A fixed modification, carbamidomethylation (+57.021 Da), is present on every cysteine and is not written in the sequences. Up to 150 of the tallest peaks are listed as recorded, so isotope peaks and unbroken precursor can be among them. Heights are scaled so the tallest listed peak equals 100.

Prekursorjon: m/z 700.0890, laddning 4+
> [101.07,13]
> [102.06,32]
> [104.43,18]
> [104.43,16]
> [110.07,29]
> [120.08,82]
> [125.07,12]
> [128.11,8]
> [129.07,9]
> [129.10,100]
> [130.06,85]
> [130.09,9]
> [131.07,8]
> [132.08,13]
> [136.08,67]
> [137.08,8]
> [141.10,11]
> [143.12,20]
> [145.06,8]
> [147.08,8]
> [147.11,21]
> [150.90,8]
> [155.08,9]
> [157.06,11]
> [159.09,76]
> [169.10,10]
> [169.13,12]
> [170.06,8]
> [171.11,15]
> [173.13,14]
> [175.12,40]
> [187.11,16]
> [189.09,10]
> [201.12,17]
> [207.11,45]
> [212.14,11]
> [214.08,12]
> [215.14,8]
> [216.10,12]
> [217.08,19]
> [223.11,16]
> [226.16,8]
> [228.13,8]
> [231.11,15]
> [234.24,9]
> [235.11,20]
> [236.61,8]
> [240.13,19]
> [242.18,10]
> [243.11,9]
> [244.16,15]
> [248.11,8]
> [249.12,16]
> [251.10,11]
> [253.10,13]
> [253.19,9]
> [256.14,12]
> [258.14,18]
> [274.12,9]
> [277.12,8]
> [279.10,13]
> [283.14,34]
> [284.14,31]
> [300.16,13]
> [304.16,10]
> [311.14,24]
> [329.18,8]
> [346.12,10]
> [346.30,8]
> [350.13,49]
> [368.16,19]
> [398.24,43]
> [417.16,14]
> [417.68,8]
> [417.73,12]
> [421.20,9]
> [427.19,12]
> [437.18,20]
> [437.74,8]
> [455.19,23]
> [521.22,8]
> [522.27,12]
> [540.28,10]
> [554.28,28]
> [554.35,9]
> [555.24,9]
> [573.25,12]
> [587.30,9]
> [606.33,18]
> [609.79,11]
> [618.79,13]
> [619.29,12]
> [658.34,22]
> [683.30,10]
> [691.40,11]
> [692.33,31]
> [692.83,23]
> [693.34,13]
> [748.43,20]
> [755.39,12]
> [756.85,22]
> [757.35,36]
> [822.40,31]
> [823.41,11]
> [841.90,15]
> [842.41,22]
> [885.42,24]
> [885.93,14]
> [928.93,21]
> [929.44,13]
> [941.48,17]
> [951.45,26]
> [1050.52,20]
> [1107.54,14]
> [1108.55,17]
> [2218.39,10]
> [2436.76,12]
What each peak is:
147.11: y1 +K
244.16: y2 +P
398.24: y4 +PG
554.35: y5 +R
691.40: y6 +H
748.43: y7 +G
1050.52: y10 +GNM
1107.54: y11 +G
554.28: y11^2
618.79: y12^2 +E
692.33: y13^2 +F
756.85: y14^2 +E
841.90: y16^2 +GL
885.42: y17^2 +S
928.93: y18^2 +S
242.18: b2 +IK
587.30: b5 +SEE
658.34: b6 +A
755.39: b7 +P
941.48: b8 +W
129.10: y1-H2O
130.09: y1-NH3
226.16: y2-H2O
609.79: y12-H2O^2
951.45: b18-NH3^2
240.13: internal-SGL-H2O
258.14: internal-SGL
300.16: internal-GLE
346.12: internal-SEE
417.16: internal-SEEA
102.06: imm(E)
110.07: imm(H)
120.08: imm(F)
159.09: imm(W)
619.29: y12^2 13C
692.83: y13^2 13C
693.34: y13^2 13C2
757.35: y14^2 13C
842.41: y16^2 13C
885.93: y17^2 13C
929.44: y18^2 13C
1108.55: y11 13C
Best match: IKSEEAPWSSGLEFEGGNMGHRPGPK
Estimated confidence: 0.99
Modified residues: none
Molecular formula: C122H185N35O39S
Intensity explained: 45%
From protein: Glutamine synthetase (glnA, A0ABR4RK06)
Protein's organism: Bordetella bronchiseptica
Measured neutral mass: 2796.327 Da

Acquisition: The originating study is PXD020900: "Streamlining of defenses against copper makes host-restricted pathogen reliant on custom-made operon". The sample material stems from Bordetella bronchiseptica. The sample: material: cells; medium: Stainer-Scholte medium. Proteolysis was carried out with trypsin. The mass spectrometer used for acquisition was Q Exactive.